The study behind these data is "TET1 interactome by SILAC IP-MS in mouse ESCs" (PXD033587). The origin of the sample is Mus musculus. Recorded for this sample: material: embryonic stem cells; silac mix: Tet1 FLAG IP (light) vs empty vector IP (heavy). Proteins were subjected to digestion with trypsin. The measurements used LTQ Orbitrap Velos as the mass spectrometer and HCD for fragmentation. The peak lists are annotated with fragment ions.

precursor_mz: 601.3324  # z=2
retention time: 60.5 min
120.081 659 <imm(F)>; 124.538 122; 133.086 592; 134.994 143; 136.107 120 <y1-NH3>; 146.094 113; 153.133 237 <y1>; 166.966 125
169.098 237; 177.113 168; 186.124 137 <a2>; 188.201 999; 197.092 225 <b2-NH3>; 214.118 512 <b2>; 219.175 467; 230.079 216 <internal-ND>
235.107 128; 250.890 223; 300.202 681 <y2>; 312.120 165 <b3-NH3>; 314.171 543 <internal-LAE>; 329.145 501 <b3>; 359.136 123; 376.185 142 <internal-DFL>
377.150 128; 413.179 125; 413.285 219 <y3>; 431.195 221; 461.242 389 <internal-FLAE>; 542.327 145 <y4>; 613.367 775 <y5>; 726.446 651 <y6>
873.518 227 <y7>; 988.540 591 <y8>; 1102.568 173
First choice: VNDFLAEIFK[+6.0201] [confident]
PTMs: a heavy SILAC label on K10
Chemical formula: C51[13C]6H86N12O16
Calculated monoisotopic mass: 1200.6486 Da
Share of listed intensity explained: 64%
Bonds covered: 8 of 9
Protein match: Cytoskeleton-associated protein 5 (Ckap5, A2AGT5)
Location: 1829-1838
Protein's organism: Mus musculus
Neutral mass: 1200.650 Da
Stretches of unproven order: V1-N2